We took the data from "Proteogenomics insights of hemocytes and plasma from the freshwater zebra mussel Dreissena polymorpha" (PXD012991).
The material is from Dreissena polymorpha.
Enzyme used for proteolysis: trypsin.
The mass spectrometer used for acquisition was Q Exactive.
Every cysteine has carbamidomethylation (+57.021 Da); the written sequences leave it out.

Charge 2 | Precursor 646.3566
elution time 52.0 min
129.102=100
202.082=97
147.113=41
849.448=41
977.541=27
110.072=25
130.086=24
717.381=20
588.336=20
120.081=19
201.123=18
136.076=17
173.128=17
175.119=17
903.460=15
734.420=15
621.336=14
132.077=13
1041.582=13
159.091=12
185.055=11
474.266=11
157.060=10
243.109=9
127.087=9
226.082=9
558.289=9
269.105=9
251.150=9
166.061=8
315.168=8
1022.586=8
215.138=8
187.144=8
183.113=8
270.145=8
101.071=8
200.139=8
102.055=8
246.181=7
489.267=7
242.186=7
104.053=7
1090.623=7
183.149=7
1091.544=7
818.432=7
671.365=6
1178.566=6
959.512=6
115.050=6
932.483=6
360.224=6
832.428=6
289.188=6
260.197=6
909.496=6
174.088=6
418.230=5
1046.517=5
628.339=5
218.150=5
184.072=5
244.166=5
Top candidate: SNIKDLFNNVK (99%)
PTMs: none | Calculated monoisotopic mass: 1290.6932 Da | Explained intensity: 55% | Backbone bonds with an ion: 9 of 10 | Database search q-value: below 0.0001 | Protein match: Myosin motor domain-containing protein (DPMN_000729, A0A9D4MHX9) | Residues: 1278-1288 | Protein's organism: Dreissena polymorpha | Residues the ladder does not order: S1-N2
Peak annotations:
120.081: immonium F
129.102: y1-H2O+
130.086: y1-NH3+
147.113: y1+
174.088: a2+
184.072: b2-H2O+
185.055: b2-NH3+
202.082: b2+
242.186: int IK
246.181: y2+
315.168: b3+
360.224: y3+
474.266: y4+
558.289: b5+
621.336: y5+
671.365: b6+
734.420: y6+
818.432: b7+
832.428: y7-NH3+
849.448: y7+
932.483: b8+
977.541: y8+
1046.517: b9+
1090.623: y9+
Further peaks fit a co-eluting peptide: LSSTWEGIEAAK, 2+, precursor 646.33. Ions: b2+ 201.123, y2+ 218.150, y3+ 289.188, y4+ 418.230, y6+ 588.336, y7+ 717.381, y8+ 903.460, y10+ 1091.544, y11+ 1178.566